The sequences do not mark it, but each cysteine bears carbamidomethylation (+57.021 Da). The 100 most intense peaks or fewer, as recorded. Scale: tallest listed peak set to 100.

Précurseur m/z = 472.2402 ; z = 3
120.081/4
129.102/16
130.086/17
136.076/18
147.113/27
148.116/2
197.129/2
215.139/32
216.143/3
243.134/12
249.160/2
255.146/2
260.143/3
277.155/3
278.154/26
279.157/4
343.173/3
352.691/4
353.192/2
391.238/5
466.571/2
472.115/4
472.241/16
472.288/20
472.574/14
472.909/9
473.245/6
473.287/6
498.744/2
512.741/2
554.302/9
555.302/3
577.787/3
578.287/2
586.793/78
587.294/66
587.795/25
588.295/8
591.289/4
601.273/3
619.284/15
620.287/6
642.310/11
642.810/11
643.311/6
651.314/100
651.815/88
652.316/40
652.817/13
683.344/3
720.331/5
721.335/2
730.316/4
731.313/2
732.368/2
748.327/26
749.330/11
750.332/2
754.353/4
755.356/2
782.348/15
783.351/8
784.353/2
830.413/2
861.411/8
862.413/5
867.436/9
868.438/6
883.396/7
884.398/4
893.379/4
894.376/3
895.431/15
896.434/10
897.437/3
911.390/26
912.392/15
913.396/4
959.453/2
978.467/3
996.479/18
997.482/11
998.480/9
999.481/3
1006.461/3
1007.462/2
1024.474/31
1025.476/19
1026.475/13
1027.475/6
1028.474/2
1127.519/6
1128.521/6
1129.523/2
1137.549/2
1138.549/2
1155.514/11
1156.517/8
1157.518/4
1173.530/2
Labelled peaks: immonium F = 120.081, y_1-H2O = 129.102, y_1-NH3 = 130.086, immonium Y = 136.076, y_1 = 147.113, y_1 iso1 = 148.116, a_2 = 215.139, a_2 iso1 = 216.143, b_2 = 243.134, internal-YL-CO = 249.160, y_2-H2O = 260.143, internal-YL = 277.155, y_2 = 278.154, y_2 iso1 = 279.157, internal-EGR = 343.173, y_3 = 391.238, prec^3 = 472.241, prec^3 iso1 = 472.574, prec^3 iso2 = 472.909, prec^3 iso3 = 473.245, b_8^2 = 512.741, y_4 = 554.302, y_4 iso1 = 555.302, y_9-H2O^2 = 577.787, y_9-H2O^2 iso1 = 578.287, y_9^2 = 586.793, y_9^2 iso1 = 587.294, y_9^2 iso2 = 587.795, y_9^2 iso3 = 588.295, y_10-H2O^2 = 642.310, y_10-H2O^2 iso1 = 642.810, y_10-H2O^2 iso2 = 643.311, y_10^2 = 651.314, y_10^2 iso1 = 651.815, y_10^2 iso2 = 652.316, y_10^2 iso3 = 652.817, y_5 = 683.344, b_6 = 732.368, y_6 = 830.413, b_7 = 861.411, b_7 iso1 = 862.413, y_7 = 959.453, a_8 = 996.479, a_8 iso1 = 997.482, a_8 iso2 = 998.480, a_8 iso3 = 999.481, b_8-H2O = 1006.461, b_8-H2O iso1 = 1007.462, b_8 = 1024.474, b_8 iso1 = 1025.476, b_8 iso2 = 1026.475, b_8 iso3 = 1027.475, b_9 = 1137.549, b_9 iso1 = 1138.549
Candidates:
1. LEGREFEYLMK (99%)
Mods: none
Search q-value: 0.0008
Species: Homo sapiens
Precursor neutral mass: 1413.699 Da
Order not shown by the fragments: G3-R4

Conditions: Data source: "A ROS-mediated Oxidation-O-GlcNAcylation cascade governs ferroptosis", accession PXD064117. The sample material stems from Homo sapiens. Conditions of this sample: material: immunoprecipitated FOXK2 protein; extract: FOXK2 immunoprecipitation, S-Trap digest. Protein digestion was performed with trypsin. Recorded with HCD fragmentation (instrument: Orbitrap Fusion Lumos).